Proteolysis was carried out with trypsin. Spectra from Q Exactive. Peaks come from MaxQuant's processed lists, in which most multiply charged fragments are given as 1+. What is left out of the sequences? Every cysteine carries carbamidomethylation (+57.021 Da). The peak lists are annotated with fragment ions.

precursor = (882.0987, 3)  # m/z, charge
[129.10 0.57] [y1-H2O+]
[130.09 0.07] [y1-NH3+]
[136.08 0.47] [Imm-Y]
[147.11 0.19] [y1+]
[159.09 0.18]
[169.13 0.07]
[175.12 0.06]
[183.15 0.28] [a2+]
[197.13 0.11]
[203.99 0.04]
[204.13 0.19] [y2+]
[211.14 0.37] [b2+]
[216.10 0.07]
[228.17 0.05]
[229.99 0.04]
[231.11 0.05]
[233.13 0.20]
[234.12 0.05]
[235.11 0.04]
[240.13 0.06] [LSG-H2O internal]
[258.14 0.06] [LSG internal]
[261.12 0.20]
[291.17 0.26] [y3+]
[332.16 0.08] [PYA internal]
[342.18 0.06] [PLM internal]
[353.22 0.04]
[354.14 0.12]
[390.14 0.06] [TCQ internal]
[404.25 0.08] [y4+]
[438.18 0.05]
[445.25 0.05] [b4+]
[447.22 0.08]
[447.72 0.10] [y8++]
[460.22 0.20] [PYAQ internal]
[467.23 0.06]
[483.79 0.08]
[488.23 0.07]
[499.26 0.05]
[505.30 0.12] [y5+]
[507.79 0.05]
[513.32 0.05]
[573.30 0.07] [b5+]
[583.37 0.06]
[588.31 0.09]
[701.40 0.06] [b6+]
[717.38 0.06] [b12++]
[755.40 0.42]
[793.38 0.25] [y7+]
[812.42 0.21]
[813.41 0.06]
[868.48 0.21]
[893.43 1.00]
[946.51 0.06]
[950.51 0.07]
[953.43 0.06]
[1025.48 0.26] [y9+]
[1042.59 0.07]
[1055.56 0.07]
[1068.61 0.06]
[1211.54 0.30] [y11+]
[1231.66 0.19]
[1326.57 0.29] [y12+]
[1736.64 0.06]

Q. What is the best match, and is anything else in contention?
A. {"LPYAQKPLMLYDGEMTCQTLSGK": "99%"}